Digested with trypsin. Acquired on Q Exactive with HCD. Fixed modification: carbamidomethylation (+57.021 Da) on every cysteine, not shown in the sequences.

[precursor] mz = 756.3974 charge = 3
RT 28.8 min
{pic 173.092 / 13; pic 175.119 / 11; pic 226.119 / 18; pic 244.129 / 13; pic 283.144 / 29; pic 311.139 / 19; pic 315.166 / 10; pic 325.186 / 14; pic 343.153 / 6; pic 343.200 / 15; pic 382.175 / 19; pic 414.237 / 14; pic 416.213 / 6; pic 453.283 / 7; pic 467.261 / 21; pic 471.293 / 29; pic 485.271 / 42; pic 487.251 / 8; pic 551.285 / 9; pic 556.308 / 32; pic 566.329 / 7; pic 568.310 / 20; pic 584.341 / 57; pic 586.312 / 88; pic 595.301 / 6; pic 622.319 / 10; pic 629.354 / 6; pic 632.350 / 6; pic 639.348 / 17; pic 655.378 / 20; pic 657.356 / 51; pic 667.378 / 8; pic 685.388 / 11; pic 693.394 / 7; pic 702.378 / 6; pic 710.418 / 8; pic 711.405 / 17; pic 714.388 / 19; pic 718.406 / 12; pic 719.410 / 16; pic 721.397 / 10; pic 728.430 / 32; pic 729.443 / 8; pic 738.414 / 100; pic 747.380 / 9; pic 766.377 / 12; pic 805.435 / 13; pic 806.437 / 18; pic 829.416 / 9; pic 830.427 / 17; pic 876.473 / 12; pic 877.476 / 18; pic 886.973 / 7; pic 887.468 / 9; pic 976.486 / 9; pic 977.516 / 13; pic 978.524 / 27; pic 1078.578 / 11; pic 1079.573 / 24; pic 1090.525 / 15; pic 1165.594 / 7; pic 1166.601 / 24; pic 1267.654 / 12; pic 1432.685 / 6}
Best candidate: YFALLKVNEVNFDKPENAR, probability 99%
Theoretical neutral mass: 2266.1746 Da; Precursor error: -1.9 ppm; Matched intensity: 19%; Bond coverage: 12 of 18; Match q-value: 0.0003; Precursor neutral mass: 2266.170 Da; Residues whose order the peaks leave open: Y1-F2, N8-E9, K14-A18
Ion assignments:
{pic 173.092 / 13 = ?; pic 175.119 / 11 = y1; pic 226.119 / 18 = ?; pic 244.129 / 13 = ?; pic 283.144 / 29 = a2; pic 311.139 / 19 = b2; pic 315.166 / 10 = ?; pic 325.186 / 14 = ?; pic 343.153 / 6 = ?; pic 343.200 / 15 = ?; pic 382.175 / 19 = b3; pic 414.237 / 14 = ?; pic 416.213 / 6 = ?; pic 453.283 / 7 = ?; pic 467.261 / 21 = ?; pic 471.293 / 29 = ?; pic 485.271 / 42 = ?; pic 487.251 / 8 = ?; pic 551.285 / 9 = ?; pic 556.308 / 32 = ?; pic 566.329 / 7 = ?; pic 568.310 / 20 = ?; pic 584.341 / 57 = ?; pic 586.312 / 88 = ?; pic 595.301 / 6 = y10 2+; pic 622.319 / 10 = ?; pic 629.354 / 6 = ?; pic 632.350 / 6 = ?; pic 639.348 / 17 = ?; pic 655.378 / 20 = ?; pic 657.356 / 51 = ?; pic 667.378 / 8 = ?; pic 685.388 / 11 = ?; pic 693.394 / 7 = ?; pic 702.378 / 6 = ?; pic 710.418 / 8 = ?; pic 711.405 / 17 = ?; pic 714.388 / 19 = y6; pic 718.406 / 12 = ?; pic 719.410 / 16 = b6-NH3; pic 721.397 / 10 = ?; pic 728.430 / 32 = ?; pic 729.443 / 8 = ?; pic 738.414 / 100 = ?; pic 747.380 / 9 = ?; pic 766.377 / 12 = y13 2+; pic 805.435 / 13 = ?; pic 806.437 / 18 = ?; pic 829.416 / 9 = y7; pic 830.427 / 17 = y14 2+; pic 876.473 / 12 = ?; pic 877.476 / 18 = ?; pic 886.973 / 7 = y15 2+; pic 887.468 / 9 = y15 2+ M+1; pic 976.486 / 9 = y8; pic 977.516 / 13 = ?; pic 978.524 / 27 = ?; pic 1078.578 / 11 = b9; pic 1079.573 / 24 = ?; pic 1090.525 / 15 = y9; pic 1165.594 / 7 = ?; pic 1166.601 / 24 = ?; pic 1267.654 / 12 = ?; pic 1432.685 / 6 = y12}